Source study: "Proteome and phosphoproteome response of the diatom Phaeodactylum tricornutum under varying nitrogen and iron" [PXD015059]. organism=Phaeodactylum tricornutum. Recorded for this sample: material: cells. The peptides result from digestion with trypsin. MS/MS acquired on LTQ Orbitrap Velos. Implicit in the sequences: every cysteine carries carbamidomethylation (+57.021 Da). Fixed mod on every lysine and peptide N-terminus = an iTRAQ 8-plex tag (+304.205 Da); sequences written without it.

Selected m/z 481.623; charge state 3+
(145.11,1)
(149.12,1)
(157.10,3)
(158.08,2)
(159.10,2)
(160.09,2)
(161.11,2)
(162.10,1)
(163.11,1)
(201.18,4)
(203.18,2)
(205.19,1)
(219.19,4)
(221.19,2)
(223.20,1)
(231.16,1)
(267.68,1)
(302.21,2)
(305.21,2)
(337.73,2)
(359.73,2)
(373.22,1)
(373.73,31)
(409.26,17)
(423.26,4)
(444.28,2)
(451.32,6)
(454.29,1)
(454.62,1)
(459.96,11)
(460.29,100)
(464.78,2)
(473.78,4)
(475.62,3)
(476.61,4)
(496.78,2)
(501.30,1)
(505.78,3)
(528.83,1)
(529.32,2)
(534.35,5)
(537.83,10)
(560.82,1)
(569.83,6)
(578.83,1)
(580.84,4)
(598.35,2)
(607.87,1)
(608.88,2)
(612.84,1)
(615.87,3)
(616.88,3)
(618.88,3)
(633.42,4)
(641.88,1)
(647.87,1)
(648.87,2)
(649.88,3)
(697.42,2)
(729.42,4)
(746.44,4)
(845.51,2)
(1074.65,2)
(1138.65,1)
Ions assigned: {"231.16": "b1++", "305.21": "whole tag", "373.73": "b4++", "423.26": "b5++", "451.32": "y1+", "460.29": "precursor-CH4SO+++", "475.62": "precursor-H2O+++", "496.78": "b6++", "501.30": "b2-NH3+", "534.35": "y2-CH4SO+", "598.35": "y2+", "633.42": "y3-CH4SO+", "697.42": "y3+", "729.42": "b4-NH3+", "746.44": "b4+", "845.51": "b5+"}
Leading candidate: RGLDVM(+15.99)K, confident
Monoisotopic mass: 1441.8536 Da | Bond coverage: 4 of 6 | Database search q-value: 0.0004 | Source protein: Coronin (PTTT1_LOCUS38419, A0A8J9SC02) | Residues: 312-318 | Measured neutral mass: 1441.847 Da | Residues whose order the peaks leave open: G2-D4